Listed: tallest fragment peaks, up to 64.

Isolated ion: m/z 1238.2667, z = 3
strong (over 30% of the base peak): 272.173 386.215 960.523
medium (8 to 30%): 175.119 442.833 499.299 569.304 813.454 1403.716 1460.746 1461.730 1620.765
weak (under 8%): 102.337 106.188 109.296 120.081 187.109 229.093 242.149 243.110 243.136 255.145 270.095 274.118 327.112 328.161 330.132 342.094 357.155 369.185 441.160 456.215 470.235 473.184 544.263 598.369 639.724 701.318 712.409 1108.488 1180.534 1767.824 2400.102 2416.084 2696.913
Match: IQNNVSLYDDVILEDDVFC[Carbamidomethyl]GPSC[Carbamidomethyl]VFTNVINPR
Probability correct: 90%
Modifications: carbamidomethylation on C19 and carbamidomethylation on C23 | Molecular formula: C162H250N42O54S2 | Theoretical neutral mass: 3711.7549 Da | Matched intensity: 78% | Protein: N-acetyltransferase (wbpD, A0A0B7GTW9)
Peaks accounted for: imm. F at 120.081, y1 at 175.119, int. VS at 187.109, int. NN at 229.093, b2 at 242.149, int. QN at 243.110, int. LE at 243.136, y2-NH3 at 255.145, y2 at 272.173, int. NNV at 328.161, int. DDV at 330.132, int. QNN at 357.155, y3-NH3 at 369.185, y3 at 386.215, b4 at 470.235, int. LEDD at 473.184, y4 at 499.299, b5 at 569.304, y5 at 598.369, y6 at 712.409, y7 at 813.454, y8 at 960.523, y12 at 1403.716, y13 at 1460.746, y14 at 1620.765, y15 at 1767.824

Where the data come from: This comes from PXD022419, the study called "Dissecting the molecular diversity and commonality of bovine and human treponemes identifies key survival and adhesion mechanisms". Experimental condition: material: cell pellet. The digest was prepared with trypsin. Instrument | Q Exactive.